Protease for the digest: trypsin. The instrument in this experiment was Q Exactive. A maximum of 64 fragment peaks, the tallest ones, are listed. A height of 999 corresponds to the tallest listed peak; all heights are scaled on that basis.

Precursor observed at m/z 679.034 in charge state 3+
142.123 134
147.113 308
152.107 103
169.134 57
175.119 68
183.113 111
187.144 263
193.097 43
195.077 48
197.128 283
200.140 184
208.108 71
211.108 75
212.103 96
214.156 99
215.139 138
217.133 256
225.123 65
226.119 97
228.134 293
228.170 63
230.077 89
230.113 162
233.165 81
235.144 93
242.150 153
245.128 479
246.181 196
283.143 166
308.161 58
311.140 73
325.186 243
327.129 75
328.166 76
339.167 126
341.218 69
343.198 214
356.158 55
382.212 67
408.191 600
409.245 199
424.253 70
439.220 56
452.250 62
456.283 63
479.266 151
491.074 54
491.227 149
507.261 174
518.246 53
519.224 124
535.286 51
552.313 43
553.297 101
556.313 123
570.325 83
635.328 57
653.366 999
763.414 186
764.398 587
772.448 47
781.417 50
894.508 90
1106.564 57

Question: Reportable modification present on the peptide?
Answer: No, there is none to report.

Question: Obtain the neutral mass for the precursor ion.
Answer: 2034.080 Da, calculated as (m/z − 1.00728) × 3.

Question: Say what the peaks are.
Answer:
147.113,y1 +K
246.181,y2 +V
409.245,y3 +Y
556.313,y4 +F
653.366,y5 +P
781.417,y6 +Q
894.508,y7 +I
215.139,b2 +LT
343.198,b3 +Q
456.283,b4 +L
570.325,b5 +N
228.170,y2-H2O
764.398,y6-NH3
197.128,b2-H2O
325.186,b3-H2O
552.313,b5-H2O
553.297,b5-NH3
187.144,a2
200.140,int. LN-CO
212.103,int. TQ-H2O
214.156,int. QL-CO
217.133,int. PF-CO
226.119,int. QP
228.134,int. LN
230.077,int. ND
230.113,int. TQ
242.150,int. QL
245.128,int. PF
283.143,int. FY-CO
311.140,int. FY
341.218,int. LNI
408.191,int. PFY
507.261,int. PFYV

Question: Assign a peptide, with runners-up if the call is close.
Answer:
1) LTQLNINDQTIQPFYVK [high]

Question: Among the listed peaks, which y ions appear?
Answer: y1, y2, y3, y4, y5, y6 and y7.

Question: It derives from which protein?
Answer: ABC-2 transporter family protein (BG04_3513, A0A0B6AP46), residues 145 to 161.

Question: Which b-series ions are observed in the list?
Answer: b2, b3, b4 and b5.